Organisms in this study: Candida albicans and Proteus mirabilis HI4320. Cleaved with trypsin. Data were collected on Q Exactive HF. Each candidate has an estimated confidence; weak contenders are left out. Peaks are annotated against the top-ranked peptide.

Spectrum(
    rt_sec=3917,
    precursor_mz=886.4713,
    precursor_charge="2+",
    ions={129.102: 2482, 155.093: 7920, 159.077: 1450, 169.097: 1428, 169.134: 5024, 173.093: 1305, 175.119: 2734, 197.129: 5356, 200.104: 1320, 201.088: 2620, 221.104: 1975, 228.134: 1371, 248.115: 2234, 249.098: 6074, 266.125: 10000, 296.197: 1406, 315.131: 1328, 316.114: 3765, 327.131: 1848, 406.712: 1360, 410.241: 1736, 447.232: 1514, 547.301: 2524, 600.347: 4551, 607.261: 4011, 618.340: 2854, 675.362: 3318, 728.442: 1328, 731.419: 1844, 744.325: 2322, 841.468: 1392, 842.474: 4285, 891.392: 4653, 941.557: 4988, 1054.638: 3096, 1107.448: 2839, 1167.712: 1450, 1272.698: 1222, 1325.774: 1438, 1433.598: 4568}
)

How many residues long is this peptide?
It contains 16 residues.

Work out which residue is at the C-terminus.
Arginine [R].

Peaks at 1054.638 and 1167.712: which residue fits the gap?
Spacing 113.074 -> leucine or isoleucine (L/I), residue mass 113.084.

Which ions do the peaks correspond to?
941.557: y8 | 600.347: y5 | 842.474: y7 | 316.114: b3 | 1054.638: y9 | 175.119: y1 | 201.088: b2 | 1167.712: y10 | 1325.774: y12 | 728.442: y6 | 173.093: a2

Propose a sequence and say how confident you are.
1) AEDMGTLIVNKPQSLR, probability 0.99
Probably mixed in: HQPALQHAIENTPVVSAQADPNDTDFHC(cam)NSAR, charge 4, m/z 885.91; its peaks: 266.125: b2 | 447.232: y4 | 547.301: b5 | 607.261: y5 | 675.362: b6 | 744.325: y6 | 891.392: y7